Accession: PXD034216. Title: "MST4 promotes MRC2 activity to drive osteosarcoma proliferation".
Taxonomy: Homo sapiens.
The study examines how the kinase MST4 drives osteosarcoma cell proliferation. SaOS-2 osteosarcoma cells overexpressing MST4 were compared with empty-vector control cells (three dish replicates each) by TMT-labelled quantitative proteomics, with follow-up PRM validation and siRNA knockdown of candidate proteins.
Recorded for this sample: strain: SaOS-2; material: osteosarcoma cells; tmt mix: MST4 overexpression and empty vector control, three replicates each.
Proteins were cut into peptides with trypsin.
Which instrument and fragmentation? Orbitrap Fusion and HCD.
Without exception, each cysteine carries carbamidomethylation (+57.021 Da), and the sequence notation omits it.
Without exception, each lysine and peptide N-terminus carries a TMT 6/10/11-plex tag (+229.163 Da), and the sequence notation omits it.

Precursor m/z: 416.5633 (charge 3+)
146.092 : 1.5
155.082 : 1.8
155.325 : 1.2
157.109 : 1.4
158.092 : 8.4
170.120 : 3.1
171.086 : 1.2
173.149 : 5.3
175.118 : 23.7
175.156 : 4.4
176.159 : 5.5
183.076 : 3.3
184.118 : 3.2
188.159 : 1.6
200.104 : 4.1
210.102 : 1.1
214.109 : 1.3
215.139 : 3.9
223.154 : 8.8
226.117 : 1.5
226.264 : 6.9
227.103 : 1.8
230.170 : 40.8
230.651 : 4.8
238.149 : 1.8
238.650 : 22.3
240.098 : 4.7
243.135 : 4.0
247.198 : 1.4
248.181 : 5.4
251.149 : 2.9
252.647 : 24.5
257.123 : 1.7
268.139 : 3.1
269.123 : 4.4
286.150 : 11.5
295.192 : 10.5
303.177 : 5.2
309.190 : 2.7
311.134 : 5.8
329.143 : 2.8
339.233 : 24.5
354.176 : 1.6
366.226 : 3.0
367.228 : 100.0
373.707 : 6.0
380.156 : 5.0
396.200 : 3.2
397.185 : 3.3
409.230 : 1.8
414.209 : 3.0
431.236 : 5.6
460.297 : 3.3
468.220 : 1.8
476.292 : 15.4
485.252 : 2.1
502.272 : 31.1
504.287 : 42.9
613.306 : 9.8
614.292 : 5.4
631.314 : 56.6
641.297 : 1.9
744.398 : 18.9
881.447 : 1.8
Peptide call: HHIEAQQR - 0.99
Modifications: only the fixed ones
Chemical formula: C50[13C]4H87N18[15N]O15
Monoisotopic mass: 1246.6734 Da
Matched intensity: 79%
Cleavages seen: 7 of 7
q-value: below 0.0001
Source protein: Probable E3 ubiquitin-protein ligase HERC1 (HERC1, Q15751)
Protein positions: 1745-1752
Taxon: Homo sapiens
Peak assignments: 367.228 (b1), 631.314 (y5), 504.287 (b2), 230.170 (intact tag), 502.272 (y4), 252.647 (b2++), 339.233 (a1), 175.118 (y1), 744.398 (y6), 476.292 (a2), 286.150 (y2-NH3), 613.306 (y5-H2O), 223.154 (int HI-CO), 158.092 (y1-NH3), 373.707 (b4++), 311.134 (int EAQ-H2O), 431.236 (y3), 614.292 (y5-NH3), 303.177 (y2), 200.104 (int AQ), 243.135 (int IE), 215.139 (int IE-CO), 184.118 (b1++), 414.209 (y3-NH3), 251.149 (int HI), 329.143 (int EAQ), 309.190 (b3++), 409.230 (b5++), 257.123 (int QQ), 157.109 (y1-H2O)